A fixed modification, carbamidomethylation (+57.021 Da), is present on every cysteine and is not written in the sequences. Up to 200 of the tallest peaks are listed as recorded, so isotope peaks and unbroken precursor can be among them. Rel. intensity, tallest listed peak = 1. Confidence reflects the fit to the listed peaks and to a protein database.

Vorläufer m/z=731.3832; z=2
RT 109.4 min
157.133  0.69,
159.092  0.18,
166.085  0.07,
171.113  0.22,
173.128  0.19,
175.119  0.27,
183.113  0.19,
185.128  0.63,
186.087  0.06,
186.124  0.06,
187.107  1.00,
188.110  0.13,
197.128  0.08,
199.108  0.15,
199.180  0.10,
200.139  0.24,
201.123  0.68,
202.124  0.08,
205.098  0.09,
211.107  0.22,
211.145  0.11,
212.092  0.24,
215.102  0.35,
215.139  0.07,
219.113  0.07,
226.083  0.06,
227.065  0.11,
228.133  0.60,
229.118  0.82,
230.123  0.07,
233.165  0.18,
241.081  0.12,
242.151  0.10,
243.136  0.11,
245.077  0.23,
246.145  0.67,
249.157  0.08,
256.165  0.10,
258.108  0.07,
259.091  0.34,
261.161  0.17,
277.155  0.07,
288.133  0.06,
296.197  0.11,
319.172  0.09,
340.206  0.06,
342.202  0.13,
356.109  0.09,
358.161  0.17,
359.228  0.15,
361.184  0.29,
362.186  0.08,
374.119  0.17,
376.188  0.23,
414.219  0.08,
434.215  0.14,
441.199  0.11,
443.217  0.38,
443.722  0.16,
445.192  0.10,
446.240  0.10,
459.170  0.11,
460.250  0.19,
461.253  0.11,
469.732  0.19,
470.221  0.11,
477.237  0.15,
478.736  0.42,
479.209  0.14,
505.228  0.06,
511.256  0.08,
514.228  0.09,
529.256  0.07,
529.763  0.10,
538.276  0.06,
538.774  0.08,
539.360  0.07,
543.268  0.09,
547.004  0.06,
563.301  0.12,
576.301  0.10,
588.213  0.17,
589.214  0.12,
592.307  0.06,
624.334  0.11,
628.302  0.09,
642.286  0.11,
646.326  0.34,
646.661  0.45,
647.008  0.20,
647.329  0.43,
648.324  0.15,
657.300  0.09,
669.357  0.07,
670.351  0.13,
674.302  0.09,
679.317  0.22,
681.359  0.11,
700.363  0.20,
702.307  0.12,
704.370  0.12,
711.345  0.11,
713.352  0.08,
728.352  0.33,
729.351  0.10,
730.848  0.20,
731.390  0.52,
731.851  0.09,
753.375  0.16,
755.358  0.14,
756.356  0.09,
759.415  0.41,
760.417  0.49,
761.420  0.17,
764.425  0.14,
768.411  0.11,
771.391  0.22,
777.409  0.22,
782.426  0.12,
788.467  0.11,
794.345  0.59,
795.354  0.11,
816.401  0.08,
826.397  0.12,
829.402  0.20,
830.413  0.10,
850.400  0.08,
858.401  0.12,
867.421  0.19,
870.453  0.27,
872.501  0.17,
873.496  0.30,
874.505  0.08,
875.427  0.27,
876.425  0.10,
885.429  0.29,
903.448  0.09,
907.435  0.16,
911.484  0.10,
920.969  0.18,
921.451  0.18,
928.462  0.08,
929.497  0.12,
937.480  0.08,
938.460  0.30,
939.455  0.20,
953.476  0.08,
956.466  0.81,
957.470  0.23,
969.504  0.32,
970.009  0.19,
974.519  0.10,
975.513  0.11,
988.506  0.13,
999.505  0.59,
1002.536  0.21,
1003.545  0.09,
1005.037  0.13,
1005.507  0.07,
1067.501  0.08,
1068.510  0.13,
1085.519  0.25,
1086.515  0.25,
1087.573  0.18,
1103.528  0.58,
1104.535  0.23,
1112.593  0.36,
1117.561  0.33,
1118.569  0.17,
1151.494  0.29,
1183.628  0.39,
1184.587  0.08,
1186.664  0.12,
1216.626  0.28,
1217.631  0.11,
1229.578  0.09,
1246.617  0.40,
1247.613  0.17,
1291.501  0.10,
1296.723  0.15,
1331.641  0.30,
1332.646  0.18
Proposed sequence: EVKGDLENAFLNL, very strong
Modified residues: none
Chemical formula: C65H104N16O22
Precursor mass error: +0.5 ppm
Cleavages seen: 7 of 12
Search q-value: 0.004
Peptide ends: one end was not made by the enzyme
What each peak is: 246.145: y2; 359.228: y3; 229.118: b2; 529.256: b5; 771.391: b7; 885.429: b8; 443.217: b8++; 956.466: b9; 478.736: b9++; 1103.528: b10; 1216.626: b11; 228.133: y2-H2O; 342.202: y3-NH3; 211.107: b2-H2O; 511.256: b5-H2O; 624.334: b6-H2O; 753.375: b7-H2O; 867.421: b8-H2O; 434.215: b8-H2O++; 938.460: b9-H2O; 469.732: b9-H2O++; 470.221: b9-NH3++; 1085.519: b10-H2O; 543.268: b10-H2O++; 201.123: a2; 358.161: int(DLE); 446.240: int(NAFL); 202.124: a2 13C; 230.123: b2 13C; 443.722: b8++ 13C; 957.470: b9 13C; 1086.515: b10-H2O 13C; 1104.535: b10 13C; 1217.631: b11 13C

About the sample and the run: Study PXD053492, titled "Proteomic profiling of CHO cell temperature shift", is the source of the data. Sample origin: Cricetulus griseus. Experimental condition: strain: CHO-K1 (monoclonal antibody producing); material: cells; medium: SFM-II; treatment: temperature shift to 31 °C. The peptides result from digestion with trypsin. Instrument = Orbitrap Eclipse; fragmentation = HCD.